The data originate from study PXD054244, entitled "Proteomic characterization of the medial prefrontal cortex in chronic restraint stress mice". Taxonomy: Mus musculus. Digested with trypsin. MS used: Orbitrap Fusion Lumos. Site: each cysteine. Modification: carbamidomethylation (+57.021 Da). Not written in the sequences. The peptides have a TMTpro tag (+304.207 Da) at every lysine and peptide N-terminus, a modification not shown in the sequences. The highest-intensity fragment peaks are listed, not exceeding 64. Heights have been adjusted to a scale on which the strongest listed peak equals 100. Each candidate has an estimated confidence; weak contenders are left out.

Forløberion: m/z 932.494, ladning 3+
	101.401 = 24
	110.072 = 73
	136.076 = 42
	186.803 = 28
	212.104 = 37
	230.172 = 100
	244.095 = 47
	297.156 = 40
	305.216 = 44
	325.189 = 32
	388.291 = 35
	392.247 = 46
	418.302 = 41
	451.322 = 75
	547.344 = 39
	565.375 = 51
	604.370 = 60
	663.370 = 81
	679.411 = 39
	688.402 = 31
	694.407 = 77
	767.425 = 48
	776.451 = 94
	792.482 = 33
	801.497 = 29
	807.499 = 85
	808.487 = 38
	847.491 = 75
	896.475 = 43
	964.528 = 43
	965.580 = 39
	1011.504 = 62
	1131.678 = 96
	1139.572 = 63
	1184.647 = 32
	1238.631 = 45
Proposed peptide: IEGYEDQVLITEHGDLGNGK (fairly confident)
PTMs: only the fixed ones; Chemical formula: C110[13C]14H197N27[15N]4O41; Calculated mass: 2794.4634 Da; Matched intensity: 40%; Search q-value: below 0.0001; Source protein: F-actin-capping protein subunit alpha-2 (Capza2, P47754); Location: 67-86; Protein's organism: Mus musculus; Neutral mass: 2794.460 Da
What each peak is:
m/z 451.322: y1
m/z 679.411: y4
m/z 792.482: y5
m/z 964.528: y7
m/z 418.302: b1
m/z 547.344: b2
m/z 604.370: b3
m/z 767.425: b4
m/z 896.475: b5
m/z 1011.504: b6
m/z 1139.572: b7
m/z 1238.631: b8
m/z 110.072: imm H
m/z 136.076: imm Y
m/z 305.216: whole tag